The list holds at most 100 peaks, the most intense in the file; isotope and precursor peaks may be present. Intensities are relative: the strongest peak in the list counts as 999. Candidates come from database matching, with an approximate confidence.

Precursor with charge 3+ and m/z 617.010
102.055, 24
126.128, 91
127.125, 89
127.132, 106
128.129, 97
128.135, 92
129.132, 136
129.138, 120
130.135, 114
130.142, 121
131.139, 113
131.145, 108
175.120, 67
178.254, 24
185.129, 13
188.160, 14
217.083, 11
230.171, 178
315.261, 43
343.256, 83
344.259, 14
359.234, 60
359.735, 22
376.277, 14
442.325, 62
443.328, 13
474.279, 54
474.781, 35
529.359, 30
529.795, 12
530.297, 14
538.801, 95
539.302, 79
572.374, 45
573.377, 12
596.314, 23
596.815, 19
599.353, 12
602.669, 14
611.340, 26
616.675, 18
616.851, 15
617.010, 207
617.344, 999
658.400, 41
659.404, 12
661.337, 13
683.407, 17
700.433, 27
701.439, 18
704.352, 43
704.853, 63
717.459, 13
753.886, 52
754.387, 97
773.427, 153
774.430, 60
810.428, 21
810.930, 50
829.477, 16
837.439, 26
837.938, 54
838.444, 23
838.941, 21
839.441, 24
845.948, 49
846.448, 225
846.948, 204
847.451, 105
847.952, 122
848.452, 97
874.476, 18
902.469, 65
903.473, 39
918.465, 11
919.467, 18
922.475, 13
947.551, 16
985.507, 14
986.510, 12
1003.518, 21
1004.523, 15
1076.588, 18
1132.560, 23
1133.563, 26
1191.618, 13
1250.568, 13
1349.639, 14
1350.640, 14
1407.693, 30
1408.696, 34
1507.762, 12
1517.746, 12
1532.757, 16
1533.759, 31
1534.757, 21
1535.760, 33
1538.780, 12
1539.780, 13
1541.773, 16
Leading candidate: [TMT6plex]-LVSEDETEQGK[TMT6plex]R
Certainty: 99%
PTMs: a TMT 6/10/11-plex tag on the N-terminus and a TMT 6/10/11-plex tag on K11 | Matched intensity: 56% | Bond coverage: 9 of 11 | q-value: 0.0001
Annotation:
E immonium: 102.055
reporter: 126.128
reporter: 127.125
reporter: 127.132
reporter: 128.129
reporter: 128.135
reporter: 129.132
reporter: 129.138
reporter: 130.135
reporter: 130.142
reporter: 131.139
reporter: 131.145
y1: 175.120
int SE: 217.083
cleaved tag: 230.171
a1: 315.261
b1: 343.256
b1 isotope: 344.259
y4²⁺: 359.234
y4²⁺ isotope: 359.735
b2: 442.325
b2 isotope: 443.328
y6²⁺: 474.279
y6²⁺ isotope: 474.781
b3: 529.359
y7-H2O²⁺: 529.795
y7-H2O²⁺ isotope: 530.297
y7²⁺: 538.801
y7²⁺ isotope: 539.302
y3-NH3: 572.374
y3-NH3 isotope: 573.377
y8²⁺: 596.314
y8²⁺ isotope: 596.815
parent-NH3³⁺: 611.340
parent³⁺: 617.010
b4: 658.400
b4 isotope: 659.404
y4-NH3: 700.433
y4-NH3 isotope: 701.439
y10²⁺: 704.352
y10²⁺ isotope: 704.853
y4: 717.459
y11²⁺: 753.886
b5: 773.427
b5 isotope: 774.430
y5-NH3: 829.477
a6: 874.476
b6: 902.469
b6 isotope: 903.473
y6: 947.551
b7-H2O: 985.507
b7-H2O isotope: 986.510
b7: 1003.518
b7 isotope: 1004.523
y7: 1076.588
b8: 1132.560
b8 isotope: 1133.563
y8: 1191.618
y10: 1407.693
y10 isotope: 1408.696

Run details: The sample derives from Desulfitobacterium hafniense DCB-2. Protease used: trypsin. Tandem mass spectra were obtained on Orbitrap Fusion Lumos by means of HCD fragmentation.